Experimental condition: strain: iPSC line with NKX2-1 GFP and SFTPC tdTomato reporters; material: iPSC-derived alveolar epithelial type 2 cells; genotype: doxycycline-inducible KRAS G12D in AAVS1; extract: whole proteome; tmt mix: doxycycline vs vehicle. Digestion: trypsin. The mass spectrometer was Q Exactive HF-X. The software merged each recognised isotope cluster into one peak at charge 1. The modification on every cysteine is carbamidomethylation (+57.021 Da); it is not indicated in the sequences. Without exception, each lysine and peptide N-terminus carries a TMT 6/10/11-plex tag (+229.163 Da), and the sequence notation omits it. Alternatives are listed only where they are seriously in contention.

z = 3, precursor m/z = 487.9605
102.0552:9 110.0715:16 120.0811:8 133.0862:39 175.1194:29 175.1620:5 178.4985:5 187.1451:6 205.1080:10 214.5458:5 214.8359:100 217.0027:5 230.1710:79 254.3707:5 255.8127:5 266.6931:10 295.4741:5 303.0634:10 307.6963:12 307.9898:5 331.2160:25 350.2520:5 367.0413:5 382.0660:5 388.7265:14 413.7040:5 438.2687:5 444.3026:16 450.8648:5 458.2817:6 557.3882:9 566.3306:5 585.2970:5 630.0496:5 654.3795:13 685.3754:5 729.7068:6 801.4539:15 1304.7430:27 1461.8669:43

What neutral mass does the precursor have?
The neutral mass is 1460.860 Da, from (m/z − 1.00728) × 3.

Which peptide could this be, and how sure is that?
TILEDEKR [99%]

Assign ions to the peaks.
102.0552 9 immonium E
110.0715 16 ?
120.0811 8 ?
133.0862 39 ?
175.1194 29 y1
175.1620 5 ?
178.4985 5 ?
187.1451 6 ?
205.1080 10 ?
214.5458 5 ?
214.8359 100 ?
217.0027 5 ?
230.1710 79 whole tag
254.3707 5 ?
255.8127 5 ?
266.6931 10 y2++
295.4741 5 ?
303.0634 10 ?
307.6963 12 ?
307.9898 5 ?
331.2160 25 b1
350.2520 5 ?
367.0413 5 ?
382.0660 5 ?
388.7265 14 y4++
413.7040 5 ?
438.2687 5 ?
444.3026 16 b2
450.8648 5 ?
458.2817 6 ?
557.3882 9 b3
566.3306 5 y7++
585.2970 5 ?
630.0496 5 ?
654.3795 13 ?
685.3754 5 ?
729.7068 6 ?
801.4539 15 b5
1304.7430 27 ?
1461.8669 43 parent